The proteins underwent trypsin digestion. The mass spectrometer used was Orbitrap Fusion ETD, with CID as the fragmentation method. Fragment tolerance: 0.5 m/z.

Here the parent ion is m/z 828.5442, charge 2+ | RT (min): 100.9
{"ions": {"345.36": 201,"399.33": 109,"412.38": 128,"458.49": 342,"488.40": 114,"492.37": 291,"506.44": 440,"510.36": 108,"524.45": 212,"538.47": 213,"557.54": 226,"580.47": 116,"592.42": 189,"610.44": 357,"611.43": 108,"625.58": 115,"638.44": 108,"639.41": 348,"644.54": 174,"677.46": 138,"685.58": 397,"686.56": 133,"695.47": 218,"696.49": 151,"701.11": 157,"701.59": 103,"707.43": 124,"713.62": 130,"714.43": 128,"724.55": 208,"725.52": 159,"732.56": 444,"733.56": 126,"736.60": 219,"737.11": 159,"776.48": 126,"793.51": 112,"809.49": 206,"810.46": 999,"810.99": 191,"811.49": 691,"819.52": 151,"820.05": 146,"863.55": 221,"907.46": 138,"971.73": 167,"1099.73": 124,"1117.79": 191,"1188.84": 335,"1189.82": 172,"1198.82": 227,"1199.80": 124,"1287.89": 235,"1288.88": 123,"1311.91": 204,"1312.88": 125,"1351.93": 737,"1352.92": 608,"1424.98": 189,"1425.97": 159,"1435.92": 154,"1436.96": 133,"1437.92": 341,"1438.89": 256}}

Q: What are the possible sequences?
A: LAAIVAK[+304.2054]QVLLGR
Est. probability: 99%

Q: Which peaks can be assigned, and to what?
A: y3 = 345.36; y4 = 458.49; y5 = 557.54; y6 = 685.58; y7 = 1117.79; y8 = 1188.84; y9 = 1287.89; y9++ = 644.54; y10++ = 701.11; y11++ = 736.60; b7 = 971.73; b8 = 1099.73; b9 = 1198.82; b10 = 1311.91; b11 = 1424.98; prec-H2O++ = 819.52; y6 isotope = 686.56; y8 isotope = 1189.82; b9 isotope = 1199.80; y9 isotope = 1288.88; b10 isotope = 1312.88; b11 isotope = 1425.97

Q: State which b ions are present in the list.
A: b7, b8, b9, b10 and b11.

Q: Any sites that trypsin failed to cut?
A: It contains 1, located after K7.

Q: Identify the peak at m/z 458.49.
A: The peak at m/z 458.49 is the ion y4, which here means the last 4 residues (LLGR), charge 1+.

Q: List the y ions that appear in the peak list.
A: y3, y4, y5, y6, y7, y8, y9, y10 and y11.